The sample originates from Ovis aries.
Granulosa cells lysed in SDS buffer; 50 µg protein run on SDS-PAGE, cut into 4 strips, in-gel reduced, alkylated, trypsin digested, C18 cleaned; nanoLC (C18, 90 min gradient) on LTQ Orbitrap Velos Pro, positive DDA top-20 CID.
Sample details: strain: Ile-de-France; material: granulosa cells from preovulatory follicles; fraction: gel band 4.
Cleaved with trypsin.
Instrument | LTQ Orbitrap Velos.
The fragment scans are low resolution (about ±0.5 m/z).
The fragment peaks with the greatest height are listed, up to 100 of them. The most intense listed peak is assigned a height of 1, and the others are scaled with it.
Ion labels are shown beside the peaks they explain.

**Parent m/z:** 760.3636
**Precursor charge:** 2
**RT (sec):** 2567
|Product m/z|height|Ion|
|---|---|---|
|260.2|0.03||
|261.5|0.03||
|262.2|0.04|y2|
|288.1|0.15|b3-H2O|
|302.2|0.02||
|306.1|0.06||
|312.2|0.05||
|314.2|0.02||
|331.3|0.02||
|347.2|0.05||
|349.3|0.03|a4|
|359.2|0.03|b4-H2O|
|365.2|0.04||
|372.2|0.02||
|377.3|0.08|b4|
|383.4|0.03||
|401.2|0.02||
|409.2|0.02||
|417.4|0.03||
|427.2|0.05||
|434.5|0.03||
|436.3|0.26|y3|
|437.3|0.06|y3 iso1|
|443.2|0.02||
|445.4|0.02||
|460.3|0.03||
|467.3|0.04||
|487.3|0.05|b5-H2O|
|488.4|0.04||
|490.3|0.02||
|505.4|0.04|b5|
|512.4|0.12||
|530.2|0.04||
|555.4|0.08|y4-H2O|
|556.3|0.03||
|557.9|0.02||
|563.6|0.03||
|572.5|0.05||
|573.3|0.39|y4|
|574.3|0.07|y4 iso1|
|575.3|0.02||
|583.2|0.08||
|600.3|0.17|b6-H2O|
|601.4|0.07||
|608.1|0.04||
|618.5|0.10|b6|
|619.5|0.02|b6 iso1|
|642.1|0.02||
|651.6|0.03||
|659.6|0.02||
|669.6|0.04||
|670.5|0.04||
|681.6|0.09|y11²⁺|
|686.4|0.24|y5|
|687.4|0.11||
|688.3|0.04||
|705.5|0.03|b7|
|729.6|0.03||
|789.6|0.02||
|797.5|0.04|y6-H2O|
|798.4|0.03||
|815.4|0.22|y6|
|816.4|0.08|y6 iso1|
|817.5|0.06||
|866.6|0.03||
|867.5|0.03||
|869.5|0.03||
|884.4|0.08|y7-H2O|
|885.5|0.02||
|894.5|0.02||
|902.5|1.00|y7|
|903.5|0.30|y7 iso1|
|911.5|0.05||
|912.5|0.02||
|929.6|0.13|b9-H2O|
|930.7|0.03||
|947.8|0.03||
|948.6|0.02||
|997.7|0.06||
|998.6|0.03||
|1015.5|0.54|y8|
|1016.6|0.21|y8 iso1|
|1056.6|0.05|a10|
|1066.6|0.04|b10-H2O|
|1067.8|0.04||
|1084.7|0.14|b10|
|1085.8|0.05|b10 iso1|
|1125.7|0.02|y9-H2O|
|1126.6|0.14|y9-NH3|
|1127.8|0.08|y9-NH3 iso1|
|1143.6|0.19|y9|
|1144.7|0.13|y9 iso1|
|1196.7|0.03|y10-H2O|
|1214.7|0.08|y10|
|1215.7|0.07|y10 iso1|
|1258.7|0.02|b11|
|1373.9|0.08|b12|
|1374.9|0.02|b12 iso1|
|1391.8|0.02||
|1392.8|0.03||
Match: GTFAQLSELHC(+71.04)DK
Confidence: 90%
Next best: nothing close
Mass error: -0.7 ppm
Share of listed intensity explained: 73%
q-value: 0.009
Precursor neutral mass: 1518.713 Da